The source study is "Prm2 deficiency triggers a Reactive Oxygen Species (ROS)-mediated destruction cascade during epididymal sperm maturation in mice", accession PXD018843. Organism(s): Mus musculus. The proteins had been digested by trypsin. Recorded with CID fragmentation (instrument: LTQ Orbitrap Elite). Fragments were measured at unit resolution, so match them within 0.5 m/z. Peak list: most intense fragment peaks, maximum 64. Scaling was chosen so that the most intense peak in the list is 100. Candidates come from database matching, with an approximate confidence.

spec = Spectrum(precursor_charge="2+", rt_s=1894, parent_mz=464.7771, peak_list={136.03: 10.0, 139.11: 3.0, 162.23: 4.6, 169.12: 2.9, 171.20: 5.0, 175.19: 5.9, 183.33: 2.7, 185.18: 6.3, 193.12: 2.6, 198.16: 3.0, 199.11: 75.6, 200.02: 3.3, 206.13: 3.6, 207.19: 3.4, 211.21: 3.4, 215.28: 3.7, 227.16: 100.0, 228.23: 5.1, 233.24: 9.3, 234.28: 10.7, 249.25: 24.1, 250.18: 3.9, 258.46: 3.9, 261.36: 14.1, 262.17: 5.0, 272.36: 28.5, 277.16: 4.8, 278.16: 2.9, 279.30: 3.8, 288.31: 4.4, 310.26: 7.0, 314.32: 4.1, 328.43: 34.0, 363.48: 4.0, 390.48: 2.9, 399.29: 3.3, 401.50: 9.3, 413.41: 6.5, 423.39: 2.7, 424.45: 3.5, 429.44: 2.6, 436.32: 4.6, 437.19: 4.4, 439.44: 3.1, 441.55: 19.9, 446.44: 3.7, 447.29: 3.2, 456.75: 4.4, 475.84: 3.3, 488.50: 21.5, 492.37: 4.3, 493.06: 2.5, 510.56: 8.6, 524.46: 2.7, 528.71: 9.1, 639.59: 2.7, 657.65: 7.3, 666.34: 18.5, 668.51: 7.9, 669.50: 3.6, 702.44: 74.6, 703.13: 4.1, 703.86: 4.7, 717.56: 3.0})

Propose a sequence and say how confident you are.
LITLSEPR - 98%

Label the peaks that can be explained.
b2 227.16, a2 199.11, y6 702.44, b3 328.43, y2 272.36, y4 488.50, b4 441.55, y3 401.50, b5 528.71, b5-H2O 510.56, b6 657.65, y1 175.19, b6-H2O 639.59

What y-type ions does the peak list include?
y1, y2, y3, y4 and y6.

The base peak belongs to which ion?
The peak at m/z 227.16 belongs to b2, i.e. the first 2 residues (LI), charge 1+.

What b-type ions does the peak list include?
b2, b3, b4, b5 and b6.

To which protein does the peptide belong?
Succinyl-CoA:3-ketoacid coenzyme A transferase 2A, mitochondrial (Oxct2a, Q9JJN4), residues 180 to 187 (not unique: other genes encoding it, 1).